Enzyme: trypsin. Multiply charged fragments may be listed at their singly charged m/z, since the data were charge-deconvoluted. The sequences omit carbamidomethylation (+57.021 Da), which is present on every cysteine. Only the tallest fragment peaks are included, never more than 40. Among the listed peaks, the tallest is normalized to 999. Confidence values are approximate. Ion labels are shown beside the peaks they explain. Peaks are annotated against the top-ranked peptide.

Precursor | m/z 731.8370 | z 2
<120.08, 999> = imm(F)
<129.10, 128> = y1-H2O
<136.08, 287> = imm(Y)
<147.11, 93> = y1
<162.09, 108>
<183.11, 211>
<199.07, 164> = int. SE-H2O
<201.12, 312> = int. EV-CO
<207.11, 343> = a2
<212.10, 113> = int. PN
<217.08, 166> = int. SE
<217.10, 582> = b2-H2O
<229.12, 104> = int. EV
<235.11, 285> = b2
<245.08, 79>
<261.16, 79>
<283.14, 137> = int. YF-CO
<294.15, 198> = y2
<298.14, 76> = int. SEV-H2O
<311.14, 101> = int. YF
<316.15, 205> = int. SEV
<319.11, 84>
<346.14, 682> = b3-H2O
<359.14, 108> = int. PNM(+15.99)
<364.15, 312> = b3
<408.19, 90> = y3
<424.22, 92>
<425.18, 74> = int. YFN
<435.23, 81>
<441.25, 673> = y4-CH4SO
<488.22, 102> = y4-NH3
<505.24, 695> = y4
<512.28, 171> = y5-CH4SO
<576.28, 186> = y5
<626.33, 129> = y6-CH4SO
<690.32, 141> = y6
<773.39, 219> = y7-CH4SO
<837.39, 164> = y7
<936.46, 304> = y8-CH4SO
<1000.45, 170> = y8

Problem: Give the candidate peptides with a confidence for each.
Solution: FSEVYFNAPNM(+15.99)K
Conf.: 99%
Could also be: none in contention